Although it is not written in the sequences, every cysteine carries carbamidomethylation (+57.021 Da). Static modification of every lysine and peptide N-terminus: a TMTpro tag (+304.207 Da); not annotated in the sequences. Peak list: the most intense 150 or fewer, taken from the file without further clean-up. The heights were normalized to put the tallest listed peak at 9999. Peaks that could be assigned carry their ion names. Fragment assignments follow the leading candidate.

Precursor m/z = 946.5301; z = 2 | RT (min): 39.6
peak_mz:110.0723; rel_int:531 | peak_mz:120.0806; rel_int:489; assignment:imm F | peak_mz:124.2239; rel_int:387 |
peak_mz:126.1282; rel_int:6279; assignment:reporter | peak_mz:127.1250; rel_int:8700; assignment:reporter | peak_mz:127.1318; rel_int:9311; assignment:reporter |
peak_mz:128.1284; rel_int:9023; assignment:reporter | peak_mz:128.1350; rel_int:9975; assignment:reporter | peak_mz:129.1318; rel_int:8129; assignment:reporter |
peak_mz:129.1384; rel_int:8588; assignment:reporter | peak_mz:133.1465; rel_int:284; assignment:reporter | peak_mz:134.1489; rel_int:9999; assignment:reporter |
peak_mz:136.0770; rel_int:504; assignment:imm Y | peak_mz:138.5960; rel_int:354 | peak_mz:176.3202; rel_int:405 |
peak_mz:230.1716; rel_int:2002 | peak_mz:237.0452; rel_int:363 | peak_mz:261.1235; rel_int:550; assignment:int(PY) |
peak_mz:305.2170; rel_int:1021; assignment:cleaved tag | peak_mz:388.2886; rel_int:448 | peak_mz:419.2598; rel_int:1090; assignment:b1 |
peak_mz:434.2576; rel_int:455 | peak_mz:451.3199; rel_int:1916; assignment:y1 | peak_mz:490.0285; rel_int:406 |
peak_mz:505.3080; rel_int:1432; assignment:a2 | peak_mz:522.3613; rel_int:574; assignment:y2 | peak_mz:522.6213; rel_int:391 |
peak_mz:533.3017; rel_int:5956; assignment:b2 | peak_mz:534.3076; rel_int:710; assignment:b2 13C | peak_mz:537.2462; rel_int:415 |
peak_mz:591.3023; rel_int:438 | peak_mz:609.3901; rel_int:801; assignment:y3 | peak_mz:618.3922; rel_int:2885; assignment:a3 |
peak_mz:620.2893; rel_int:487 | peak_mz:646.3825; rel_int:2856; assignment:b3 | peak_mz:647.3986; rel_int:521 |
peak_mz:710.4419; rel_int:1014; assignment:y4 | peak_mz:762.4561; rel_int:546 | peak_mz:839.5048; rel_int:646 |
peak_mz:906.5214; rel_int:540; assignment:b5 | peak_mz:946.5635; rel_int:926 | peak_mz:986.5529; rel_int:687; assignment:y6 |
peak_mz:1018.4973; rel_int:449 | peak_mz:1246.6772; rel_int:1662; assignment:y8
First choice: NNIPYFETSAK, 0.99
PTMs: only the fixed ones
Share of listed intensity explained: 90%
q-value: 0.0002
Species: Mus musculus
Precursor neutral mass: 1891.046 Da

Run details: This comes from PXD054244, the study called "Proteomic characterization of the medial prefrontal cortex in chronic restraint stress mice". Species of origin: Mus musculus. Protease for the digest: trypsin. Acquired on Orbitrap Fusion Lumos.